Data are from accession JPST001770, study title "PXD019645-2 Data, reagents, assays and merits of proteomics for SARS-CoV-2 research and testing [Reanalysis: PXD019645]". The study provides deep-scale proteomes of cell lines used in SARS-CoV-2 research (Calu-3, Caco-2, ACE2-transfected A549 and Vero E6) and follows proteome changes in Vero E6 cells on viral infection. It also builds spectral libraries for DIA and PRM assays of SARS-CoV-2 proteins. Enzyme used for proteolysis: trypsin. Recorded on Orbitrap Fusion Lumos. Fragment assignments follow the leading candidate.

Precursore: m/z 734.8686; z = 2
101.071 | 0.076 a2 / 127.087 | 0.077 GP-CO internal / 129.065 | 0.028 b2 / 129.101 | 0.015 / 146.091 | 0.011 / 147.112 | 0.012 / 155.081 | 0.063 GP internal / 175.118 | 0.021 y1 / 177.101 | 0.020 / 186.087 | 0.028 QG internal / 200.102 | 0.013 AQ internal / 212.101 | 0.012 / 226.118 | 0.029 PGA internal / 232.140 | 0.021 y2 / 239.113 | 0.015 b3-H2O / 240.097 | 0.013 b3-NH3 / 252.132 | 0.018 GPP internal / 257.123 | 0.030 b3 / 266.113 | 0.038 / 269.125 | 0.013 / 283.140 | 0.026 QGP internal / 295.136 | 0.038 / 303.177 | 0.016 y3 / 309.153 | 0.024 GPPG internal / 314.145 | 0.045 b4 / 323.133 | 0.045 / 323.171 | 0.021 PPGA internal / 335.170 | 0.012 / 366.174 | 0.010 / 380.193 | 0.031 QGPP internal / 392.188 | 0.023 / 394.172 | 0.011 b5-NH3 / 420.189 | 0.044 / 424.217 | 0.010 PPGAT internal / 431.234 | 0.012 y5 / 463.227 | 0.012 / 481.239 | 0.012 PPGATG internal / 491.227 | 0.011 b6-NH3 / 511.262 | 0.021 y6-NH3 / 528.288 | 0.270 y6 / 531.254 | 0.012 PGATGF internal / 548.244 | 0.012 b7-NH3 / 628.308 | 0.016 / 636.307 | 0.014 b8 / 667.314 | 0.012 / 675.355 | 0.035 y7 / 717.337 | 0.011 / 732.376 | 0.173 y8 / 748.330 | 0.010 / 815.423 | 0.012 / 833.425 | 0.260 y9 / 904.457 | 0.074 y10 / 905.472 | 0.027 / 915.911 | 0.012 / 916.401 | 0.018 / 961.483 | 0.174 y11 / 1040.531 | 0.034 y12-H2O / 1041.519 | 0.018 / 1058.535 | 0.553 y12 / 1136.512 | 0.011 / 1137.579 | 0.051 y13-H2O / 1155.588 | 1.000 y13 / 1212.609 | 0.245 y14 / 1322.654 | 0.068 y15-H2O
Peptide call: GAQGPPGATGFPGAAGR
Assignment confidence: 0.99
Could also be: none found
Mods: none
Calculated monoisotopic mass: 1467.7219 Da
Matched intensity: 89%
Cleavages seen: 14 of 16
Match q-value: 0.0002
Measured neutral mass: 1467.723 Da
Order taken from the database: G1-A2, G13-A14